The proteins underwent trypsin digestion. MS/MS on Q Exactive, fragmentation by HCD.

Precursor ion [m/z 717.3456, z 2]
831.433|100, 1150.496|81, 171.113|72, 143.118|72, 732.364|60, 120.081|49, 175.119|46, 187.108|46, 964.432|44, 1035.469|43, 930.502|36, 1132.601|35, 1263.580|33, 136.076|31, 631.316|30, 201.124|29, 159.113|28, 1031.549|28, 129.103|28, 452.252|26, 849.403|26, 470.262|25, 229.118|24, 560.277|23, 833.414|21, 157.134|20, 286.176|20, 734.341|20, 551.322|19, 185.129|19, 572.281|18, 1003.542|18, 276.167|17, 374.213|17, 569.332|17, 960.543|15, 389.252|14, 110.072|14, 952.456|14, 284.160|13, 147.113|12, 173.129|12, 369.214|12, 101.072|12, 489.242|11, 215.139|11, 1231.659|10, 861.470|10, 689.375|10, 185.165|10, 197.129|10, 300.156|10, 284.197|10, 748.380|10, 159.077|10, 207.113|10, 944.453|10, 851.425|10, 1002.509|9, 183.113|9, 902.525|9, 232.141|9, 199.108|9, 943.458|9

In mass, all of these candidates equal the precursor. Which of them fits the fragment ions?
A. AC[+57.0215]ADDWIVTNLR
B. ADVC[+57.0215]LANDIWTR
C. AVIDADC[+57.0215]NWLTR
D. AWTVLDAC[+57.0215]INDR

(C)

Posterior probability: 0.99
What each peak is:
- a2, 143.118
- b2, 171.113
- y1, 175.119
- y2, 276.167
- b3, 284.197
- int(IDA), 300.156
- y3, 389.252
- b5-H2O, 452.252
- b5, 470.262
- y5, 689.375
- y6, 849.403
- y7, 964.432
- y8, 1035.469
- y9, 1150.496
- y10, 1263.580